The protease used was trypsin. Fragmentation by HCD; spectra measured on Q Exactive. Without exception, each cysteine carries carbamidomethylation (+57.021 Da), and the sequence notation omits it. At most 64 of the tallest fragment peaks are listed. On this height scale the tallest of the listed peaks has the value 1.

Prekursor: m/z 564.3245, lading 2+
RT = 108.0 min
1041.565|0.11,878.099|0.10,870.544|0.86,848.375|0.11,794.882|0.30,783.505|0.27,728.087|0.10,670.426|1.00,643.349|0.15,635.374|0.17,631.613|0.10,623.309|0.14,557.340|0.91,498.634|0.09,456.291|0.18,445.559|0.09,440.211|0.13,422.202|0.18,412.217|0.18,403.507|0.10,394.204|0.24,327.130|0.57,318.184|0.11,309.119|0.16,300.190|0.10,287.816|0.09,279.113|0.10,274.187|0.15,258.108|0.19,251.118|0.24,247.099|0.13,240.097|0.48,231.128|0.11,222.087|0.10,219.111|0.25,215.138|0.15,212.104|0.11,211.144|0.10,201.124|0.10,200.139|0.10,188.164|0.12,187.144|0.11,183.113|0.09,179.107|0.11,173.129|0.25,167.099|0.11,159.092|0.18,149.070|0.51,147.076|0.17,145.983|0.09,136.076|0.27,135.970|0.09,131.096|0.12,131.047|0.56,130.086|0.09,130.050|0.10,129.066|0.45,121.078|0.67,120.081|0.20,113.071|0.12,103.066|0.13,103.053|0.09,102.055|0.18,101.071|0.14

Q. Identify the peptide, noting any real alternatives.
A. EQSLITRPLA
Conf.: 99%
Other candidates: none close

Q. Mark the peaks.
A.
101.071 Q immonium
102.055 a1
240.097 b2-H2O
258.108 b2
300.190 y3
327.130 b3-H2O
440.211 b4-H2O
456.291 y4
557.340 y5
670.426 y6
783.505 y7
870.544 y8